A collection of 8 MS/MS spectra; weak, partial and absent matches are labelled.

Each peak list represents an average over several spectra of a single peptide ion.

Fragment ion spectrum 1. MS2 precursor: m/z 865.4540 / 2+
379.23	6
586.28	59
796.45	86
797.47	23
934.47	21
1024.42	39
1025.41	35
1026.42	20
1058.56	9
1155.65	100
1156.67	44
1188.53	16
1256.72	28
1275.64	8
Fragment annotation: 586.28 -> y6, 796.45 -> y8, 1058.56 -> y10, 1155.65 -> y11, 1256.72 -> y12, 934.47 -> b8, 797.47 -> y8+i, 1156.67 -> y11+i
Putative peptide: TDKETPYVPIPEGGVK, probability 90%
Backbone bonds with an ion: 5 of 15

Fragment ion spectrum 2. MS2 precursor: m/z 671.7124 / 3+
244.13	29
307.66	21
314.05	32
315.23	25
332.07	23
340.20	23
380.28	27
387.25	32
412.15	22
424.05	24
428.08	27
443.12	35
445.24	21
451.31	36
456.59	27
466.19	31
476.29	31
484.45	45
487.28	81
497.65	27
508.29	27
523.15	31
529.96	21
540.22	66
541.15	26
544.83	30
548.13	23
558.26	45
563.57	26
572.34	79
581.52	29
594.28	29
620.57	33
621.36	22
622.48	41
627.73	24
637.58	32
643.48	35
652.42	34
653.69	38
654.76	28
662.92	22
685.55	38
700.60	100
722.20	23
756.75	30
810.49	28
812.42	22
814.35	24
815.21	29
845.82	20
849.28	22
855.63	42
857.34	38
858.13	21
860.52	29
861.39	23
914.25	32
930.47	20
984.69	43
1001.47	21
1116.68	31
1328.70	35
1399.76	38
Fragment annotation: 244.13 -> y2, 572.34 -> y5, 685.55 -> y6, 855.63 -> y8, 984.69 -> y9, 1399.76 -> y14, 700.60 -> y14(2+), 814.35 -> y16(2+), 857.34 -> y17(2+), 914.25 -> y18(2+), 387.25 -> b4, 812.42 -> b17-18(2+), 1328.70 -> y13 or b14
Putative peptide: VSLSNIAGESAEGLLVTKPK, probability 99%
Backbone bonds with an ion: 9 of 19

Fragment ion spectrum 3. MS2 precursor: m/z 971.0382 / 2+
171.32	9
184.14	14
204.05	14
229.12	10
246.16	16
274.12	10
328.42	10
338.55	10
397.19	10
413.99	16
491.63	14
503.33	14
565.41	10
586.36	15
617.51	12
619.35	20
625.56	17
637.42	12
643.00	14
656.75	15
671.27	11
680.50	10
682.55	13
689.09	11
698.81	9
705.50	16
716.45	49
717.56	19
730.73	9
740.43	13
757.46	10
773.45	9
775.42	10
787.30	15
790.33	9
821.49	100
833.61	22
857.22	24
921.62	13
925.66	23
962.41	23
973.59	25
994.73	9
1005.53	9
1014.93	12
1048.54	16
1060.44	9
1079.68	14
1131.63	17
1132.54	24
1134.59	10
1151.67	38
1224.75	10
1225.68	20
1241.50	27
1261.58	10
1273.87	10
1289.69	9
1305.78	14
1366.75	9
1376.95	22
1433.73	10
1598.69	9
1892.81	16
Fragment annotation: 925.66 -> y8, 1151.67 -> y10, 1376.95 -> y12, 689.09 -> y12(2+), 821.49 -> y15(2+), 857.22 -> y16(2+), 921.62 -> y17(2+), 229.12 -> b2, 397.19 -> b4, 565.41 -> b6, 790.33 -> b8, 833.61 -> b16(2+), 586.36 -> y5-17, 1134.59 -> y10-17, 773.45 -> b8-17, 1224.75 -> b12-17, 962.41 -> precursor-18(2+)
Putative peptide: VEAPPAPKPEPKPVVEEK, probability 99%
Backbone bonds with an ion: 8 of 17

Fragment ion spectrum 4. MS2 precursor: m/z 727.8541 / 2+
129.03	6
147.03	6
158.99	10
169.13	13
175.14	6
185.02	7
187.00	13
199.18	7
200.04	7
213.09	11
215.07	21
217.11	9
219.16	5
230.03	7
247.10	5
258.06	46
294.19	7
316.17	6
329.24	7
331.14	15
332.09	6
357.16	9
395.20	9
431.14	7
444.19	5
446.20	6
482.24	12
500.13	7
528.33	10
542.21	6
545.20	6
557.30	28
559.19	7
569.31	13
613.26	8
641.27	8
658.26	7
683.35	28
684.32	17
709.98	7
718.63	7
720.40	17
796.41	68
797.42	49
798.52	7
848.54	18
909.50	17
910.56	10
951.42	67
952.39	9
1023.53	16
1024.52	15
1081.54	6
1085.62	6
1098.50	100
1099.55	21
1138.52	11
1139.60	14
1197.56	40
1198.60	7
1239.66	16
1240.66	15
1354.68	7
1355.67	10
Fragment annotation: 147.03 -> y1, 294.19 -> y2, 395.20 -> y3, 482.24 -> y4, 569.31 -> y5, 684.32 -> y6, 797.42 -> y7, 1024.52 -> y9, 1139.60 -> y10, 1240.66 -> y11, 1355.67 -> y12, 215.07 -> b2, 316.17 -> b3, 431.14 -> b4, 545.20 -> b5, 658.26 -> b6, 129.03 -> y1-18, 528.33 -> b5-17, 641.27 -> b6-17, 187.00 -> a2, 798.52 -> y7+i
Putative peptide: VDTDNILN(deam)SSTFK, probability 98%
Backbone bonds with an ion: 12 of 12

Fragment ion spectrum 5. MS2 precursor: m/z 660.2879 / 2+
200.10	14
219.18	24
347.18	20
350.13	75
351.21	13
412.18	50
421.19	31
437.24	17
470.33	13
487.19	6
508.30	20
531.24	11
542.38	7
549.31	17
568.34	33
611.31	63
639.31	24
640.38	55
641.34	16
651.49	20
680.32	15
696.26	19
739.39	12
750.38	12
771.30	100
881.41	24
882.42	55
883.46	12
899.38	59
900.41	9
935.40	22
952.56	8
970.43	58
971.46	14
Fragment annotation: 412.18 -> y4, 640.38 -> y6, 771.30 -> y7, 899.38 -> y8, 970.43 -> y9, 350.13 -> b3, 421.19 -> b4, 549.31 -> b5, 680.32 -> b6, 881.41 -> y8-18, 882.42 -> y8-17, 952.56 -> y9-18, 531.24 -> b5-18, 651.49 -> precursor-18(2+), 351.21 -> b3+i, 641.34 -> y6+i, 883.46 -> y8-17+i, 900.41 -> y8+i, 971.46 -> y9+i
Putative peptide: SDFAQMLDAHAN, probability 90%
Backbone bonds with an ion: 5 of 11

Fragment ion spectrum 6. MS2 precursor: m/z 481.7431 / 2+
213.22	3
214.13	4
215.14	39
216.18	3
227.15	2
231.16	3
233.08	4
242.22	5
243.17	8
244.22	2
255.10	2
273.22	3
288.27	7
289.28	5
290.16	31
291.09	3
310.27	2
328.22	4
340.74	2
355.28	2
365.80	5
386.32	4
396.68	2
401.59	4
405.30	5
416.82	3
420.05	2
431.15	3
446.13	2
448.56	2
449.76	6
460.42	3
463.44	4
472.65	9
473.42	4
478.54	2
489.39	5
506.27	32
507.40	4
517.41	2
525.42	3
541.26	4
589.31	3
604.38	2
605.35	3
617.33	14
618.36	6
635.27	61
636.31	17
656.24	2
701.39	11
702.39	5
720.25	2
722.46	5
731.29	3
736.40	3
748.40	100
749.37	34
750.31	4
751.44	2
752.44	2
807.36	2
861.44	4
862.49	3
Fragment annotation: 290.16 -> y2, 405.30 -> y3, 506.27 -> y4, 635.27 -> y5, 748.40 -> y6, 861.44 -> y7, 215.14 -> b2, 328.22 -> b3, 617.33 -> y5-18, 310.27 -> b3-18, 472.65 -> precursor-18(2+), 507.40 -> y4+i, 636.31 -> y5+i, 749.37 -> y6+i
Putative peptide: TLIETDDR, probability 99%
Backbone bonds with an ion: 6 of 7

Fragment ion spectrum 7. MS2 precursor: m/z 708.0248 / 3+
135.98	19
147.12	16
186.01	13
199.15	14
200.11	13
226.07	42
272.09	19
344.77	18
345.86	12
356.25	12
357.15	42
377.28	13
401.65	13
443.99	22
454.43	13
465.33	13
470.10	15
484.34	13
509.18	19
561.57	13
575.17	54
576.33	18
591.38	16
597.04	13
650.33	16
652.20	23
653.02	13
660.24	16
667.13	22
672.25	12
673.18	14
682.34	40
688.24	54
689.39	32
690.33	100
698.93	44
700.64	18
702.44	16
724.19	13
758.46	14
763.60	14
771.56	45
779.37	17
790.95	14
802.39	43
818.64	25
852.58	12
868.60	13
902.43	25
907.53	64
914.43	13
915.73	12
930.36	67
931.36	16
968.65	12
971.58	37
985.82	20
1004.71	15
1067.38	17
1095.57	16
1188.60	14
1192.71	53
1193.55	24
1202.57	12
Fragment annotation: 147.12 -> y1, 357.15 -> y3, 682.34 -> y6, 907.53 -> y8, 454.43 -> y8(2+), 1095.57 -> y10, 1192.71 -> y11, 597.04 -> y11(2+), 272.09 -> b2, 443.99 -> b4, 575.17 -> b5, 688.24 -> b6, 344.77 -> b6(2+), 802.39 -> b7, 401.65 -> b7(2+), 930.36 -> b8, 660.24 -> a6, 576.33 -> b5+i, 931.36 -> b8+i, 1193.55 -> y11+i
Putative peptide: RN(deam)GDMLNQPSTPQPDIPLK, probability 99%
Backbone bonds with an ion: 11 of 18

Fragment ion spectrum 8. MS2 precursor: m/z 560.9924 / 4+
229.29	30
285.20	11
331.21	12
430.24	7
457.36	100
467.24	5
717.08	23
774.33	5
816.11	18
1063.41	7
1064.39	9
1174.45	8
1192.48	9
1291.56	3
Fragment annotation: 457.36 -> y4, 229.29 -> y4(2+), 717.08 -> y12(2+), 285.20 -> y2-18, 816.11 -> y14-18(2+)
Putative peptide: YSGWVESSDNDEHYDPGKR, probability 60%

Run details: Organism(s): Escherichia coli. Fragmentation used: HCD. MS2 resolution: low (0.5 m/z tolerance).